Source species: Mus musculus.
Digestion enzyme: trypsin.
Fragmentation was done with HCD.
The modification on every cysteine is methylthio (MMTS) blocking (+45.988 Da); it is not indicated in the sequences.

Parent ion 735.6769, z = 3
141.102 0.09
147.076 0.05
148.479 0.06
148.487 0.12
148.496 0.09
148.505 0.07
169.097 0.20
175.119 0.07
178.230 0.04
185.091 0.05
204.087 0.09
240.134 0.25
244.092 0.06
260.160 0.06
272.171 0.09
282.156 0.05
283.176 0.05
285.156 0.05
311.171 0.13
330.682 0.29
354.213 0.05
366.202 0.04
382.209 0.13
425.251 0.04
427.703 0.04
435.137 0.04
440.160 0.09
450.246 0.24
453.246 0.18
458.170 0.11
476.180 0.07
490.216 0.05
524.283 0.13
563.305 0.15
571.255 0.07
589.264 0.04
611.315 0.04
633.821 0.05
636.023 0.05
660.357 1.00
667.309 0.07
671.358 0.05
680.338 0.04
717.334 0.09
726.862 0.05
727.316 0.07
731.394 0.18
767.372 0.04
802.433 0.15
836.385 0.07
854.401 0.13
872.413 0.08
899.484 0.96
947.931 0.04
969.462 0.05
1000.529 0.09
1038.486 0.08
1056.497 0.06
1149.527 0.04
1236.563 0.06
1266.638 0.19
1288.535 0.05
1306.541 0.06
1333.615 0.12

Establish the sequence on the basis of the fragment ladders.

The precursor, m/z 735.6769 with charge state 3+, has neutral mass 2204.009 Da.

The y-ion series, read from the C-terminus, with a start of 19.018 (water plus a proton):
y1 175.119: +156.101 = R
y2 272.171: +97.052 = P
y 563.305: +291.134 = a mass that would fit Q + Y
y 660.357: +97.052 = P
y 731.394: +71.037 = A
y 802.433: +71.039 = A
y 899.484: +97.051 = P
y 1000.529: +101.045 = T
y 1149.527: +148.998 = C(+45.99)
y 1236.563: +87.036 = S
y 1333.615: +97.052 = P
Interval from the last y ion to the full peptide (MH+): 871.40 = a gap, not read here

Here is the b series, read from the N-terminus and starting from a proton (1.007):
b2 169.097: +168.090 = a mass that would fit A + P
b3 240.134: +71.037 = A
b4 311.171: +71.037 = A
b5 382.209: +71.038 = A
b6 453.246: +71.037 = A
b7 524.283: +71.037 = A
b8 611.315: +87.032 = S
b 872.413: +261.098 = a mass that would fit F + N, or M(+15.99) + N
b 969.462: +97.049 = P
b 1056.497: +87.035 = S
b 1306.541: +250.044 = a mass that would fit C(+45.99) + T

That gives <gap 168.090>AAAAAS<gap 261.098>PSCTPAAP<gap 291.134>PR; these steps do not settle the rest.

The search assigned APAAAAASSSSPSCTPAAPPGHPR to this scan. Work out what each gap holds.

168.090 = AP (calculated 168.090)
261.098 = SSS (calculated 261.096)
291.134 = PGH (calculated 291.133)
Calculated mass 2204.010 Da; observed 2204.009 Da.

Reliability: 0.85
Ion assignments: y1 = 175.119, y2 = 272.171, y5 = 563.305, y5(2+) = 282.156, y6 = 660.357, y6(2+) = 330.682, y7 = 731.394, y7(2+) = 366.202, y8 = 802.433, y9 = 899.484, y9(2+) = 450.246, y10 = 1000.529, y11 = 1149.527, y12 = 1236.563, y13 = 1333.615, y13(2+) = 667.309, y20(2+) = 947.931, b2 = 169.097, b3 = 240.134, b4 = 311.171, b5 = 382.209, b6 = 453.246, b7 = 524.283, b8 = 611.315, b11 = 872.413, b12 = 969.462, b13 = 1056.497, b15 = 1306.541, b9-H2O = 680.338, b10-H2O = 767.372, b11-H2O = 854.401, b13-H2O = 1038.486, b15-H2O = 1288.535, a2 = 141.102, a4 = 283.176, a5 = 354.213, a6 = 425.251, internal SP = 185.091, internal AAAA = 285.156, internal PSCT = 435.137